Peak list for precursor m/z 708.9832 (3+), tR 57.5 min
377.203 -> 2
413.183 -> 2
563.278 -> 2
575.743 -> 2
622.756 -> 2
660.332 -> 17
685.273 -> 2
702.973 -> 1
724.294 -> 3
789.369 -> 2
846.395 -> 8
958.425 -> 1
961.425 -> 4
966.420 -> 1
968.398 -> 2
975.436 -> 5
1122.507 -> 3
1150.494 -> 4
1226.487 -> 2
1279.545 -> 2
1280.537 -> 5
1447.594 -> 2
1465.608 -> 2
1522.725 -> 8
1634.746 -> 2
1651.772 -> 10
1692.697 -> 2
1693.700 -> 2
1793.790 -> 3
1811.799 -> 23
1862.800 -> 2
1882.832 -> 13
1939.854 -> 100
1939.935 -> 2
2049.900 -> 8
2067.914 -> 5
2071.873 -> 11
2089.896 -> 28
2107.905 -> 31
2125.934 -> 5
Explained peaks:
y3	377.203
y4	563.278
y5	660.332
y6	789.369
y7	846.395
y8	975.436
y9	1122.507
y12	1522.725
y13	1651.772
y14	1811.799
y15	1882.832
y16	1939.854
y17	2067.914
b10	1150.494
b11	1279.545
b13	1465.608
y13-NH3	1634.746
y14-H2O	1793.790
y16-H2O++	961.425
y17-H2O	2049.900
b13-H2O	1447.594
precursor-H2O+++	702.973
int EPW	413.183
Call: GQGAC(cam)ERPFFEGEPWETK (firm, 99%)
Modified residues: carbamidomethylation on C5 | Elemental formula: C94H133N25O30S | Calculated monoisotopic mass: 2123.9371 Da | Error: -4.4 ppm | Bonds covered: 13 of 17 | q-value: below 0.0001 | Neutral mass: 2123.928 Da

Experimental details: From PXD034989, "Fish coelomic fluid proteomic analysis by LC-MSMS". Protease for the digest: trypsin. The spectra were recorded on timsTOF Pro.